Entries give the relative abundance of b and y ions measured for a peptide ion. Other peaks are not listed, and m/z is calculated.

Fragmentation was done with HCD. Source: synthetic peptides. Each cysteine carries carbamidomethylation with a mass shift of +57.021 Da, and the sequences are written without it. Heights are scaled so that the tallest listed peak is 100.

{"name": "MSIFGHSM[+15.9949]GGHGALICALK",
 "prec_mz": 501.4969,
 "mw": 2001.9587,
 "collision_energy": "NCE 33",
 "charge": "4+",
 "msms": {"147.113": [100, "y1"],"219.080": [61, "b2"],"260.197": [71, "y2"],"331.234": [31, "y3"],"508.919": [30, "y15(3+)"],"520.289": [27, "y10(2+)"],"762.874": [31, "y15(2+)"],"845.491": [65, "y8"]}}

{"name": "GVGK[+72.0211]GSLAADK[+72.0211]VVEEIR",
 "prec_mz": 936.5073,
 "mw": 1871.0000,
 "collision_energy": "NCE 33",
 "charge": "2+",
 "msms": {"157.097": [14, "b2"],"175.119": [14, "y1"],"214.119": [3, "b3"],"288.203": [17, "y2"],"414.235": [10, "b4"],"417.246": [12, "y3"],"471.256": [4, "b5"],"530.288": [2, "y8(2+)"],"546.288": [20, "y4"],"558.288": [2, "b6"],"645.357": [24, "y5"],"671.372": [2, "b7"],"742.409": [2, "b8"],"744.425": [17, "y6"],"813.446": [1, "b9"],"849.451": [1, "b16(2+)"],"858.462": [2, "y15(2+)"],"928.473": [1, "b10"],"944.541": [37, "y7"],"1059.568": [38, "y8"],"1128.589": [1, "b11"],"1130.605": [82, "y9"],"1201.642": [100, "y10"],"1314.726": [35, "y11"],"1401.758": [33, "y12"],"1458.780": [91, "y13"],"1658.896": [1, "y14"],"1715.917": [4, "y15"]}}

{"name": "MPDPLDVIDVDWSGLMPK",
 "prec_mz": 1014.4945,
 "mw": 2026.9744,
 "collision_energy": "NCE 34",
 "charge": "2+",
 "msms": {"147.113": [30, "y1"],"229.101": [13, "b2"],"244.166": [100, "y2"],"344.127": [30, "b3"],"375.206": [22, "y3"],"545.312": [8, "y5"],"554.264": [8, "b5"],"632.344": [12, "y6"],"669.291": [20, "b6"],"768.360": [9, "b7"],"818.423": [13, "y7"],"1032.518": [14, "y9"],"1147.545": [24, "y10"],"1260.629": [19, "y11"],"1359.698": [10, "y12"],"1474.725": [17, "y13"]}}

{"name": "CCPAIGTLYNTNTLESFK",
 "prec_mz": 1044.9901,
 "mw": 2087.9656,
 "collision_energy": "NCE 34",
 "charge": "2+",
 "msms": {"147.113": [12, "y1"],"321.069": [100, "b2"],"381.213": [21, "y3"],"418.121": [38, "b3"],"489.158": [41, "b4"],"510.256": [18, "y4"],"623.340": [14, "y5"],"724.388": [15, "y6"],"838.430": [14, "y7"],"939.478": [19, "y8"],"1053.521": [30, "y9"],"1216.584": [29, "y10"],"1329.668": [16, "y11"],"1487.738": [47, "y13"],"1600.822": [13, "y14"]}}

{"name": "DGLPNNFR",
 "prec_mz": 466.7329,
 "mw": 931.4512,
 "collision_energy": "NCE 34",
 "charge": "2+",
 "msms": {"173.056": [7, "b2"],"175.119": [22, "y1"],"286.140": [3, "b3"],"322.187": [5, "y2"],"324.167": [21, "y5(2+)"],"383.193": [1, "b4"],"436.230": [5, "y3"],"550.273": [24, "y4"],"647.326": [100, "y5"],"760.410": [1, "y6"]}}

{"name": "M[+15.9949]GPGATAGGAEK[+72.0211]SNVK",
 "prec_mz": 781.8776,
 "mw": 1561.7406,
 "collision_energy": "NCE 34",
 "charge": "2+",
 "msms": {"147.113": [16, "y1"],"205.064": [13, "b2"],"246.181": [7, "y2"],"302.117": [7, "b3"],"359.138": [17, "b4"],"360.224": [16, "y3"],"430.175": [22, "b5"],"447.256": [25, "y4"],"602.260": [8, "b7"],"602.269": [8, "b13(2+)"],"647.372": [26, "y5"],"679.849": [51, "y14(2+)"],"716.303": [4, "b9"],"776.415": [16, "y6"],"847.452": [11, "y7"],"904.473": [31, "y8"],"916.383": [3, "b11"],"961.495": [100, "y9"],"1032.532": [78, "y10"],"1133.580": [94, "y11"],"1204.617": [25, "y12"],"1261.638": [21, "y13"],"1358.691": [13, "y14"],"1415.713": [6, "y15"]}}

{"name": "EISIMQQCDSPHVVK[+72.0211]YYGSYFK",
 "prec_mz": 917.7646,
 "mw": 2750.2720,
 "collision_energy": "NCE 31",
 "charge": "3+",
 "msms": {"147.113": [47, "y1"],"243.134": [72, "b2"],"294.181": [47, "y2"],"301.153": [2, "y5(2+)"],"330.166": [61, "b3"],"443.250": [15, "b4"],"457.245": [20, "y3"],"544.277": [13, "y4"],"574.291": [3, "b5"],"601.298": [100, "y5"],"731.872": [13, "y11(2+)"],"764.361": [13, "y6"],"780.398": [9, "y12(2+)"],"812.877": [11, "b14(2+)"],"823.914": [6, "y13(2+)"],"830.408": [1, "b7"],"881.428": [13, "y14(2+)"],"927.425": [54, "y7"],"1104.509": [11, "b18(2+)"],"1127.541": [59, "y8"],"1148.025": [5, "b19(2+)"],"1226.609": [32, "y9"],"1325.678": [36, "y10"],"1462.737": [15, "y11"],"1559.789": [26, "y12"],"1646.821": [7, "y13"]}}

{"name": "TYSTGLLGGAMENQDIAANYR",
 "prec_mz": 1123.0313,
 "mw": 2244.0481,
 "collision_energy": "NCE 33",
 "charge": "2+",
 "msms": {"175.119": [100, "y1"],"338.182": [14, "y2"],"452.225": [16, "y3"],"523.262": [18, "y4"],"594.299": [43, "y5"],"707.383": [34, "y6"],"950.469": [33, "y8"],"1064.512": [14, "y9"],"1324.595": [41, "y11"],"1452.654": [38, "y13"],"1509.675": [80, "y14"],"1622.759": [25, "y15"]}}

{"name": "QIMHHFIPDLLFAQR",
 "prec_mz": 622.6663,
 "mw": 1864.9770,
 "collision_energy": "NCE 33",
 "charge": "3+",
 "msms": {"175.119": [29, "y1"],"242.150": [9, "b2"],"261.145": [2, "y4(2+)"],"303.178": [6, "y2"],"374.215": [32, "y3"],"480.269": [12, "y8(2+)"],"521.283": [99, "y4"],"634.367": [55, "y5"],"747.451": [47, "y6"],"862.478": [40, "y7"],"959.531": [100, "y8"],"1072.615": [3, "y9"]}}

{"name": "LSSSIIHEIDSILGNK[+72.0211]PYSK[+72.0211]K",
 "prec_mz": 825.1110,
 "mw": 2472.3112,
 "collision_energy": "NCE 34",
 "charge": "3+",
 "msms": {"147.113": [17, "y1"],"201.123": [18, "b2"],"288.155": [6, "b3"],"347.229": [15, "y2"],"347.692": [4, "y5(2+)"],"434.261": [26, "y3"],"447.750": [6, "y6(2+)"],"488.271": [3, "b5"],"597.324": [12, "y4"],"601.356": [2, "b6"],"694.377": [100, "y5"],"738.414": [8, "b7"],"790.420": [4, "b15(2+)"],"867.457": [19, "b8"],"868.459": [10, "y14(2+)"],"890.478": [5, "b16(2+)"],"894.493": [9, "y6"],"980.541": [12, "b9"],"1008.536": [8, "y7"],"1065.557": [47, "y8"],"1095.568": [16, "b10"],"1178.642": [16, "y9"],"1180.621": [12, "y20(2+)"],"1182.600": [23, "b11"],"1295.684": [10, "b12"],"1408.768": [3, "b13"],"1465.790": [4, "b14"],"1579.833": [5, "b15"]}}

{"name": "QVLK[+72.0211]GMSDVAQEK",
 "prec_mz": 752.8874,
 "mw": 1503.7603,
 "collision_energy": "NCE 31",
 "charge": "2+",
 "msms": {"147.113": [30, "y1"],"228.134": [61, "b2"],"276.155": [13, "y2"],"341.218": [32, "b3"],"345.177": [1, "y6(2+)"],"365.202": [1, "b6(2+)"],"388.693": [1, "y7(2+)"],"404.214": [17, "y3"],"408.718": [1, "b7(2+)"],"454.213": [3, "y8(2+)"],"466.231": [1, "b8(2+)"],"475.251": [42, "y4"],"515.766": [1, "b9(2+)"],"541.334": [7, "b4"],"574.320": [23, "y5"],"582.782": [11, "y10(2+)"],"598.356": [1, "b5"],"639.324": [10, "y11(2+)"],"679.835": [1, "b12(2+)"],"729.396": [1, "b6"],"776.378": [25, "y7"],"907.419": [16, "y8"],"964.440": [100, "y9"],"1030.524": [1, "b9"],"1101.561": [1, "b10"],"1164.557": [37, "y10"],"1277.641": [29, "y11"],"1376.709": [1, "y12"]}}

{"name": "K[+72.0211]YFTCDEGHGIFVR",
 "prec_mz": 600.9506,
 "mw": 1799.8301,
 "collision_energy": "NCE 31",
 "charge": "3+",
 "msms": {"175.119": [81, "y1"],"274.187": [12, "y2"],"296.184": [4, "y5(2+)"],"364.187": [64, "b2"],"364.714": [25, "y6(2+)"],"386.670": [5, "b5(2+)"],"393.224": [10, "y7(2+)"],"421.256": [49, "y3"],"457.746": [16, "y8(2+)"],"511.255": [32, "b3"],"515.259": [12, "y9(2+)"],"534.340": [11, "y4"],"591.361": [100, "y5"],"719.333": [3, "y12(2+)"],"728.420": [27, "y6"],"764.332": [4, "b12(2+)"],"785.442": [41, "y7"],"914.484": [29, "y8"],"1029.511": [43, "y9"]}}